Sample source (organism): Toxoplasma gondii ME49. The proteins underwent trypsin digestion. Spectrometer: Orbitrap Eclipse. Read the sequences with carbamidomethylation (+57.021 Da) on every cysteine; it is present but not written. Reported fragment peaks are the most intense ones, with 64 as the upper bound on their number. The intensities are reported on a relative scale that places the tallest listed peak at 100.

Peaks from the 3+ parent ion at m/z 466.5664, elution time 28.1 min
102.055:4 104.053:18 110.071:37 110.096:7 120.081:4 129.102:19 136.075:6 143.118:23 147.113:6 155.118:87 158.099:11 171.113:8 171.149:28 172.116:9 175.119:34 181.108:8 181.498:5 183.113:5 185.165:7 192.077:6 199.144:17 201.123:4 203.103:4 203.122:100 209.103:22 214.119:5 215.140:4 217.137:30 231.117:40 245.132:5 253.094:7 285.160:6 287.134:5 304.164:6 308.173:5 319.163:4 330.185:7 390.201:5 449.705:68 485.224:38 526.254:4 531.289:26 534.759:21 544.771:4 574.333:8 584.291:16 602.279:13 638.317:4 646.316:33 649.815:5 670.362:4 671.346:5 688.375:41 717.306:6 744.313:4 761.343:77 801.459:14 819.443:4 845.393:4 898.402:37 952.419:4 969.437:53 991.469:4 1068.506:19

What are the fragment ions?
mz,ion
175.119,y1 +R
304.164,y2 +E
531.289,y4 +NI
646.316,y5 +D
761.343,y6 +D
898.402,y7 +H
449.705,y7 2+
969.437,y8 +A
485.224,y8 2+
1068.506,y9 +V
534.759,y9 2+
584.291,y10 2+ +V
649.815,y11 2+ +M
231.117,b2 +VM
330.185,b3 +V
287.134,y2-NH3
744.313,y6-NH3
952.419,y8-NH3
203.122,a2
143.118,int. VA-CO
171.113,int. VA
171.149,int. VV-CO
181.108,int. AH-CO
199.144,int. VV
209.103,int. AH
253.094,int. HD
308.173,int. VAH
102.055,imm E
104.053,imm M
110.071,imm H

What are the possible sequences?
1. VMVVAHDDNIER (very high)

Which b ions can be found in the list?
b2 and b3.